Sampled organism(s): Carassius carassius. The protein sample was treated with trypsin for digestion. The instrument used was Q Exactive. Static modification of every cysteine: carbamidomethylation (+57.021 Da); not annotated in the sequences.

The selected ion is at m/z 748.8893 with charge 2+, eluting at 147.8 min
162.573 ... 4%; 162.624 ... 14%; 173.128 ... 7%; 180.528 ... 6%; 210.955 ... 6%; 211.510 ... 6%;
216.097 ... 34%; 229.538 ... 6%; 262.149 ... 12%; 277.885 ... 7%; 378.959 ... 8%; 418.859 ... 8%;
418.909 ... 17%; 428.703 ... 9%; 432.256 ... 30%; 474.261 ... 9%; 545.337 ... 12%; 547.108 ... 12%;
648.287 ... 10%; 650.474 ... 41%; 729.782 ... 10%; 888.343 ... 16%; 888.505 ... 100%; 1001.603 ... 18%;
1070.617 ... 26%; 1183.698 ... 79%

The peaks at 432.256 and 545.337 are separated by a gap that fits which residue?
Taking the difference yields 113.081, in agreement with leucine or isoleucine (L/I), residue mass 113.084.

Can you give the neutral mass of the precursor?
1495.764 Da, found by subtracting 1.00728 from the m/z and multiplying the difference by 2.

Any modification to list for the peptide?
Yes, this peptide carries phosphorylation on S4.

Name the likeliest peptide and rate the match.
1) SQLS[Phospho]ITELIAVSR	confident

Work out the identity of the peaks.
mz,ion
262.149,y2 +SR
432.256,y4 +AV
545.337,y5 +I
888.505,y8 +TEL
1001.603,y9 +I
216.097,b2 +SQ
1070.617,y10-H3PO4
1183.698,y11-H3PO4

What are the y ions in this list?
y2, y4, y5, y8 and y9.